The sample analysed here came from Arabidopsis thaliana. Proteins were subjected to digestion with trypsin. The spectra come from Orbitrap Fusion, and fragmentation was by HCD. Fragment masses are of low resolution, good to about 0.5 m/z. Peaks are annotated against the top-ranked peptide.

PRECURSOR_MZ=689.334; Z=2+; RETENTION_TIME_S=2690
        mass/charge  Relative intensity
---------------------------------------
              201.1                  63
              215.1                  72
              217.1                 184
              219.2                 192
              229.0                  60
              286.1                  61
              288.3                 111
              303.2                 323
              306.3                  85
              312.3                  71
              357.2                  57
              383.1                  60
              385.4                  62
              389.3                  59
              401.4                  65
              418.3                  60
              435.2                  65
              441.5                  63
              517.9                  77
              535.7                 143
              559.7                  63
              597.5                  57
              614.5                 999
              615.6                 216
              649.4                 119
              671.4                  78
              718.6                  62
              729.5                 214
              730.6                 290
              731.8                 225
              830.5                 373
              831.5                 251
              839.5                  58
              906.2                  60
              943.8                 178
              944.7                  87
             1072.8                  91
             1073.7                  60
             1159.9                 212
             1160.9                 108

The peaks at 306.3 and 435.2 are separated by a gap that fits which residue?
Difference 128.9, in line with glutamate (E) (residue mass 129.0).

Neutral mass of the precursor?
1376.653 Da; that is (m/z − 1.00728) times 2.

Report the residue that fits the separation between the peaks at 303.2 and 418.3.
The separation is 115.1, consistent with aspartate (D) at residue mass 115.0.

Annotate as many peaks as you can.
303.2  y2
418.3  y3
614.5  y5
729.5  y6
830.5  y7
943.8  y8
1072.8  y9
1159.9  y10
219.2  b2
306.3  b3
435.2  b4
649.4  b6
401.4  y3-NH3
597.5  y5-NH3
201.1  b2-H2O
288.3  b3-H2O
615.6  y5 iso1
831.5  y7 iso1
944.7  y8 iso1
1073.7  y9 iso1
1160.9  y10 iso1

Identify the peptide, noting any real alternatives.
1. AFSELTDPVDQR (confidence 99%)

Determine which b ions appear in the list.
b2, b3, b4 and b6.

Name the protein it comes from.
Lysine--tRNA ligase, chloroplastic/mitochondrial (OVA5, Q9LJE2), residues 503 to 514; number of other genes with the same peptide: 2.

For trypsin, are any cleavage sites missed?
None were missed.